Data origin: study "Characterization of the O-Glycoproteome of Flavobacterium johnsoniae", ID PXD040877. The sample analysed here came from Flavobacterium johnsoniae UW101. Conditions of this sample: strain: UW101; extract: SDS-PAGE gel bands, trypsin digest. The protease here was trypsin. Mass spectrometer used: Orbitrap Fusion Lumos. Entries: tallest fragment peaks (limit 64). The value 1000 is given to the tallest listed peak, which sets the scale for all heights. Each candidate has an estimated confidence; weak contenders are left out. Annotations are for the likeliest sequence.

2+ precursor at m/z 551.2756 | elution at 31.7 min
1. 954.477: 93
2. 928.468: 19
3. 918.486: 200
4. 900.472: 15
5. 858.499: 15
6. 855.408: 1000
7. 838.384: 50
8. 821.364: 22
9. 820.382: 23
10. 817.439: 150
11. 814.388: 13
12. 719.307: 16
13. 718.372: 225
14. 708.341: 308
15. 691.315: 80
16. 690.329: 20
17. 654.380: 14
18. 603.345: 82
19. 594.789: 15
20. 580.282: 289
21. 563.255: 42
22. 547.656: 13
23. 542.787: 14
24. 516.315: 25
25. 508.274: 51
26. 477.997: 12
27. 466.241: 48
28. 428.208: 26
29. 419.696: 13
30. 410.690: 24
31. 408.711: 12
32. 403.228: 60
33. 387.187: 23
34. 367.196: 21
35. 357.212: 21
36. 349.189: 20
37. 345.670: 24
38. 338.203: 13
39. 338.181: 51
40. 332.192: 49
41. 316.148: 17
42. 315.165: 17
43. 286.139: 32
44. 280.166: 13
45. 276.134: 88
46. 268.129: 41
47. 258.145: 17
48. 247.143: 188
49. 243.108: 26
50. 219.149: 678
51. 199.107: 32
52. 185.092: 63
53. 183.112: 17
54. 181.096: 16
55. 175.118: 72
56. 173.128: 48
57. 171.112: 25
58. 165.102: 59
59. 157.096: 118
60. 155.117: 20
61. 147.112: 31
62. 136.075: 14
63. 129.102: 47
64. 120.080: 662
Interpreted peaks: {"175.12": "y1 +R", "338.18": "y2 +Y", "466.24": "y3 +Q", "580.28": "y4 +N", "708.34": "y5 +Q", "855.41": "y6 +F", "428.21": "y6++", "954.48": "y7 +V", "247.14": "b2 +FV", "563.26": "y4-NH3", "691.32": "y5-NH3", "838.38": "y6-NH3", "419.70": "y6-NH3++", "219.15": "a2", "243.11": "internal QN", "276.13": "internal FQ", "120.08": "immonium F", "136.08": "immonium Y"}
Peptide: FVFQNQYR, probability 0.99
Molecular formula: C52H72N14O13 | Theoretical neutral mass: 1100.5403 Da | Precursor error: -3.3 ppm | Share of listed intensity explained: 67% | Bond coverage: 7 of 7 | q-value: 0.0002 | Protein match: Copper-exporting ATPase (Fjoh_2536, A5FGV9) | Taxon: Flavobacterium johnsoniae | Residues whose order the peaks leave open: none